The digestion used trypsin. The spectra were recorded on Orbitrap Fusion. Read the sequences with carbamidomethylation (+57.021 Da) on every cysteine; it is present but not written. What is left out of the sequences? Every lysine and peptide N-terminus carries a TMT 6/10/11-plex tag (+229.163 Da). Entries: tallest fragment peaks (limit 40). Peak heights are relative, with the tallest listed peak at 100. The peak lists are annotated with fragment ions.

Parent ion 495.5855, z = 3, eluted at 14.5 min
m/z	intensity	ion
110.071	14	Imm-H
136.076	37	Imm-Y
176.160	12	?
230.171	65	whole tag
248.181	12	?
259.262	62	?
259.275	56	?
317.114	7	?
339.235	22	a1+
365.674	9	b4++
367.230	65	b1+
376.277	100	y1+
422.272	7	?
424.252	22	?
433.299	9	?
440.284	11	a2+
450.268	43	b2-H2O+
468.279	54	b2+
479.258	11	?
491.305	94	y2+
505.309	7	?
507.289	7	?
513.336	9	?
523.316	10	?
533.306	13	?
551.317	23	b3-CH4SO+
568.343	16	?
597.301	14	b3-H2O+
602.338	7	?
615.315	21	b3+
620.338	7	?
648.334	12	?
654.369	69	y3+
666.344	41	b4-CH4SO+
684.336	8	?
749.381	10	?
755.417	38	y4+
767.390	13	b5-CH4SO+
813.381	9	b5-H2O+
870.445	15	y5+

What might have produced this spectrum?
- HTM(ox)N(deam)TYDK | 0.99

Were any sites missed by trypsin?
The peptide contains none.

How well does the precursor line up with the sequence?
Calc. m/z 495.5867, error -2.4 ppm.